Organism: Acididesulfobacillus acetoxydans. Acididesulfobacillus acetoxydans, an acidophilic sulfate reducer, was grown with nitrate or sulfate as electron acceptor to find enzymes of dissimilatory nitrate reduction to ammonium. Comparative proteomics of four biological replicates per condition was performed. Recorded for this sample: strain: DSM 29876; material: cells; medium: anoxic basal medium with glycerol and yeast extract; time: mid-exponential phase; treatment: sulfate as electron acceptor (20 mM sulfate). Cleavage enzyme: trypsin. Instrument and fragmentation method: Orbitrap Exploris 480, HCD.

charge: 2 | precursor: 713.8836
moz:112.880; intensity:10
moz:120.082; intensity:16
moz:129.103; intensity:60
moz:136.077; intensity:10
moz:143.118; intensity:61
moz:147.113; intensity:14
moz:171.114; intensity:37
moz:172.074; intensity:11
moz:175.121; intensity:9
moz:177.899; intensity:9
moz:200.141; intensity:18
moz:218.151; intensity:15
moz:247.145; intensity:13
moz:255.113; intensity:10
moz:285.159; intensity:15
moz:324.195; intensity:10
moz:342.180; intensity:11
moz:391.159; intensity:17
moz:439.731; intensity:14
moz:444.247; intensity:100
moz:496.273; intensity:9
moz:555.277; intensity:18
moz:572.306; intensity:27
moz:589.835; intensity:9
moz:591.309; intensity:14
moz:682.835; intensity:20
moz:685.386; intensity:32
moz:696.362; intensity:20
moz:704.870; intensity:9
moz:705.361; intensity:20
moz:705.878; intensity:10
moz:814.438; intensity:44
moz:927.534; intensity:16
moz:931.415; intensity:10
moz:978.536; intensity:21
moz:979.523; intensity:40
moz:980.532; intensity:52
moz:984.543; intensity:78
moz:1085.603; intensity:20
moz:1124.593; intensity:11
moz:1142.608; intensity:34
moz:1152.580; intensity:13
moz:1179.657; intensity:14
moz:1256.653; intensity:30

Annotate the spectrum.
m/z 147.113: y1 +K
m/z 218.151: y2 +A
m/z 444.247: y4 +PE
m/z 572.306: y5 +Q
m/z 685.386: y6 +I
m/z 814.438: y7 +E
m/z 984.543: y9 +GL
m/z 1085.603: y10 +T
m/z 1142.608: y11 +G
m/z 1256.653: y12 +N
m/z 171.114: b2 +AV
m/z 285.159: b3 +N
m/z 342.180: b4 +G
m/z 129.103: y1-H2O
m/z 200.141: y2-H2O
m/z 555.277: y5-NH3
m/z 1124.593: y11-H2O
m/z 143.118: a2
m/z 704.870: prec-H2O 2+
m/z 705.361: prec-NH3 2+
m/z 172.074: internal NG

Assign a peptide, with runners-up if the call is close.
AVNGTGLEIQPEAK
Reliability: 99%

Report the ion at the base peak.
You are looking at y4 at m/z 444.247, which corresponds to the last 4 residues (PEAK), charge 1+.